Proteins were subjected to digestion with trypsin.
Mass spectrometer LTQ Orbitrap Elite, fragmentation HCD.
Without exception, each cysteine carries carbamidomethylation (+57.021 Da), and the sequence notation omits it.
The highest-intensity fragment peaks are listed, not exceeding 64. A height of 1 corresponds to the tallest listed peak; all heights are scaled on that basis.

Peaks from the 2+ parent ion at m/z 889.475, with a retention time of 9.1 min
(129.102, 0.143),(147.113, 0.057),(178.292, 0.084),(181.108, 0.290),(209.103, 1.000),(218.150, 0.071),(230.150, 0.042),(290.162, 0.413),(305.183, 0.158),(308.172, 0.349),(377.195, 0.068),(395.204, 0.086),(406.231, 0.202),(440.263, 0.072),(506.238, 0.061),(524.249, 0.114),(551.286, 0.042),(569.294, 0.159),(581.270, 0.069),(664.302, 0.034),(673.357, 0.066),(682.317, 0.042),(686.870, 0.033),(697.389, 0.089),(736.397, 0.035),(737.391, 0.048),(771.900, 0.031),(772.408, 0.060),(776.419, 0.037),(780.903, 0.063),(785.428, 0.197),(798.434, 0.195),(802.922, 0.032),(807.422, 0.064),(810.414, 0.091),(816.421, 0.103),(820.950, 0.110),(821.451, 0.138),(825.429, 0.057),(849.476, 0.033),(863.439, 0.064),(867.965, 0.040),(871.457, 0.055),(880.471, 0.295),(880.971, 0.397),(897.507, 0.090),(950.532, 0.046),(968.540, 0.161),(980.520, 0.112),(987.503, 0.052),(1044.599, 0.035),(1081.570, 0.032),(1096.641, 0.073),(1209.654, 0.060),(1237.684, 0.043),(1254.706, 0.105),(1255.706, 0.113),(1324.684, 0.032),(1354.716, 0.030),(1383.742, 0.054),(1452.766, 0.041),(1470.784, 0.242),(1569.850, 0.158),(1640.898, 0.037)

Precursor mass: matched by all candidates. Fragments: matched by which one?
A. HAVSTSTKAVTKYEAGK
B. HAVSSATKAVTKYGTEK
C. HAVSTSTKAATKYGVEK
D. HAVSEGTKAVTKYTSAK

D fits best. Ion matches (b and y): 11 for A, 11 for B, 11 for C and 31 for D.

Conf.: 0.99
Marked peaks: y_1-H2O 129.102, y_1 147.113, a_2 181.108, b_2 209.103, y_2 218.150, TK internal 230.150, b_3-H2O 290.162, y_3 305.183, b_3 308.172, b_4-H2O 377.195, b_4 395.204, y_4 406.231, b_5-H2O 506.238, b_5 524.249, y_5-H2O 551.286, y_5 569.294, b_6 581.270, b_7-H2O 664.302, b_7 682.317, b_13(2+) 686.870, y_6 697.389, b_14(2+) 737.391, b_15-H2O(2+) 771.900, y_15-H2O(2+) 776.419, b_15(2+) 780.903, y_15(2+) 785.428, y_7 798.434, b_16-H2O(2+) 807.422, b_8 810.414, b_16(2+) 816.421, y_16(2+) 820.950, y_16(2+) 13C 821.451, b_9-H2O 863.439, parent-H2O(2+) 880.471, parent-NH3(2+) 880.971, y_8 897.507, y_9-H2O 950.532, y_9 968.540, b_10 980.520, b_11 1081.570, y_10 1096.641, b_12 1209.654, y_12-NH3 1237.684, y_12 1254.706, y_12 13C 1255.706, b_13-H2O 1354.716, y_13 1383.742, y_14-H2O 1452.766, y_14 1470.784, y_15 1569.850, y_16 1640.898